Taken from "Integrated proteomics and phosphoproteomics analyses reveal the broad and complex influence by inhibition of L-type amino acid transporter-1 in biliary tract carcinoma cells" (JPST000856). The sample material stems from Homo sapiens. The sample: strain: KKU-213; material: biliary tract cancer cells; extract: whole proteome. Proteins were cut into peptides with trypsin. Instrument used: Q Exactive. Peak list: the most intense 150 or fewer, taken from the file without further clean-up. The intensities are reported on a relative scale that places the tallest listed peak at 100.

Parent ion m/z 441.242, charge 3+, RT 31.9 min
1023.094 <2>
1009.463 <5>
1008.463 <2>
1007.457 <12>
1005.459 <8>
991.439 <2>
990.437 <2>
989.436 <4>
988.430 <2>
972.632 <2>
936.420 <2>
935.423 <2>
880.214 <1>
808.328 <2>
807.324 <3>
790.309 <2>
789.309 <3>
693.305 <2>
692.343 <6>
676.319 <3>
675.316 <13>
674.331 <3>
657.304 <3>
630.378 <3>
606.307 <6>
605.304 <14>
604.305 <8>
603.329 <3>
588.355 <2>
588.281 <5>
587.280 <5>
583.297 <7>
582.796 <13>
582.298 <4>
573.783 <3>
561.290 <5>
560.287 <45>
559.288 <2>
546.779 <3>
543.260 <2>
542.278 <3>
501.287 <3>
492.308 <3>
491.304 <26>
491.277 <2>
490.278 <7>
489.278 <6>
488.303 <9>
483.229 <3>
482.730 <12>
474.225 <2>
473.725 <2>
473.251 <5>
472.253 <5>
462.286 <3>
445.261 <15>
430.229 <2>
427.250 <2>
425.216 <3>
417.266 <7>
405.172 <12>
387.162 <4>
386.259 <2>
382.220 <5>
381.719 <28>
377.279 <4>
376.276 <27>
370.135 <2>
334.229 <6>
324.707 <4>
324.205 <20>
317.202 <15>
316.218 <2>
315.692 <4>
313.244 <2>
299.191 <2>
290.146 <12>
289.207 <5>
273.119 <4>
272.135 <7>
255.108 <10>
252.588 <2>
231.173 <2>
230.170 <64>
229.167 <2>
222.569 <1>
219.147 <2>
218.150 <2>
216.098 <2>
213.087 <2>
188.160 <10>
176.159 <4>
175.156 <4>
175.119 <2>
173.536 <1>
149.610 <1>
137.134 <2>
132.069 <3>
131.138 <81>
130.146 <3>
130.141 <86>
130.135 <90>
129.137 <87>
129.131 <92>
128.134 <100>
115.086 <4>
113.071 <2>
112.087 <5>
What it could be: {"(tmt)-SQDDRDK(tmt)": "almost certain, 99%"}
PTMs: a TMT 6/10/11-plex tag on the N-terminus and a TMT 6/10/11-plex tag on K7 | Calculated mass: 1320.7039 Da | Explained intensity: 74% | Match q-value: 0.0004 | Protein match: Sodium/potassium-transporting ATPase subunit beta-3 (ATP1B3, P54709) | Organism: Homo sapiens | Order not fixed by the main ion series: none
Fragment matches: 128.134 (tag reporter) | 129.131 (tag reporter) | 130.135 (tag reporter) | 129.137 (tag reporter) | 130.141 (tag reporter) | 131.138 (tag reporter) | 230.170 (intact tag) | 560.287 (b(3)) | 381.719 (y(4)²⁺) | 376.276 (y(1)) | 491.304 (y(2)) | 324.205 (y(3)²⁺) | 445.261 (b(2)) | 317.202 (b(1)) | 675.316 (b(4)) | 417.266 (a(2)) | 382.220 (y(4)²⁺ isotope) | 112.087 (imm(R-NH3)) | 561.290 (b(3) isotope) | 289.207 (a(1)) | 324.707 (y(3)²⁺ isotope) | 387.162 (int DDR) | 315.692 (y(3)-NH3²⁺) | 377.279 (y(1) isotope) | 630.378 (y(3)-NH3) | 492.308 (y(2) isotope) | 657.304 (b(4)-H2O) | 542.278 (b(3)-H2O) | 130.146 (tag reporter) | 676.319 (b(4) isotope) | 231.173 (intact tag isotope) | 543.260 (b(3)-NH3) | 473.725 (b(6)²⁺) | 427.250 (b(2)-H2O) | 474.225 (b(6)²⁺ isotope) | 430.229 (y(5)-H2O²⁺)